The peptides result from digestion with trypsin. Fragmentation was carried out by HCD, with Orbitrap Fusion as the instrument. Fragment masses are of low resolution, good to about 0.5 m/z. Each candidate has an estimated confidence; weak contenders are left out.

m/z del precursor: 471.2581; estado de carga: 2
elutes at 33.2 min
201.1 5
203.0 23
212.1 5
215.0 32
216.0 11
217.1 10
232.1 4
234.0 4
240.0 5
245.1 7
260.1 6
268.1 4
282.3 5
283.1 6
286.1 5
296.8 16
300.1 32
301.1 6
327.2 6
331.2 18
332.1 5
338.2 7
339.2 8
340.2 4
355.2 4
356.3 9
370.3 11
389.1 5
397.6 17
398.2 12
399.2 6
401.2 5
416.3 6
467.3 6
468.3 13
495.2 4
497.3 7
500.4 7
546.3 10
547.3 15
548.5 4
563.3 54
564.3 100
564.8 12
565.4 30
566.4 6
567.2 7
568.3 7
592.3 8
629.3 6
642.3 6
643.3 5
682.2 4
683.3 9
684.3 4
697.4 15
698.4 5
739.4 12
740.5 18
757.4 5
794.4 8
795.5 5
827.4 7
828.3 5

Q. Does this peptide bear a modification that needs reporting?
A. No reportable modification.

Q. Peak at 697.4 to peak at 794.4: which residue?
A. For a gap of 97.0, the match is proline (P), with residue mass 97.1.

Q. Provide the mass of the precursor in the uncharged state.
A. Mass (neutral) 940.502 Da, computed as (m/z − 1.00728) × 2.

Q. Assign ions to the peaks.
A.
* 203.0 = y2+ +PS
* 300.1 = y3+ +P
* 468.3 = y5+ +PA
* 697.4 = y7+ +TK
* 794.4 = y8+ +P
* 397.6 = y8++
* 245.1 = b2+ +FP
* 642.3 = b6+
* 739.4 = b7+ +P
* 370.3 = b7++
* 698.4 = y7+ 13C
* 795.5 = y8+ 13C

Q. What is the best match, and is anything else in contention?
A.
* FPTKPAPPS	firm

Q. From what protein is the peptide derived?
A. RGG repeats nuclear RNA binding protein C (RGGC, Q9LVT8), residues 43 to 51.